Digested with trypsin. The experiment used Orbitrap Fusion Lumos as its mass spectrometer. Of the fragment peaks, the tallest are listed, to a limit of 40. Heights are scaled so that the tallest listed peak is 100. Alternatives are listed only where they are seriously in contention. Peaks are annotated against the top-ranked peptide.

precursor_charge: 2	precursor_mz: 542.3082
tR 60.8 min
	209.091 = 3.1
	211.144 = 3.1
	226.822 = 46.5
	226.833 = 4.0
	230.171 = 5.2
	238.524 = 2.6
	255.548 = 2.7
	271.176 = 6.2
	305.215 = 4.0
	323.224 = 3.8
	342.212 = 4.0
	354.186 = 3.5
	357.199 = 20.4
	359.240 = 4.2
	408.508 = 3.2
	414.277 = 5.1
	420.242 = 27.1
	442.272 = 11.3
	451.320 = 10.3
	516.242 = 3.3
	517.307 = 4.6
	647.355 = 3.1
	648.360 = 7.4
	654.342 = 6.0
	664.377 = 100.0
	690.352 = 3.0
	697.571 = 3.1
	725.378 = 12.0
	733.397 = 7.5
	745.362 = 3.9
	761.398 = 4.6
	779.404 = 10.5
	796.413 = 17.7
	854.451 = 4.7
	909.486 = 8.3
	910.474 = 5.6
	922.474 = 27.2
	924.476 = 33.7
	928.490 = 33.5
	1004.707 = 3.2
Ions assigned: y3 at 359.24 | y5 at 517.31 | y6 at 664.38 | b1 at 420.24 | b3 at 654.34 | b4 at 725.38 | b5 at 796.41 | b6 at 909.49 | y2-NH3 at 271.18 | y3-NH3 at 342.21 | y6-NH3 at 647.36 | tag ion at 305.22
Proposed sequence: (tmtpro)-N(deam)FSAALR, 0.99
PTMs: a TMTpro tag on the N-terminus and deamidation on N1; Calculated monoisotopic mass: 1082.6045 Da; Precursor error: -2.4 ppm; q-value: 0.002; Protein match: Phosphoglycerate kinase (pgk, P62410); Neutral mass: 1082.602 Da; Stretches of unproven order: none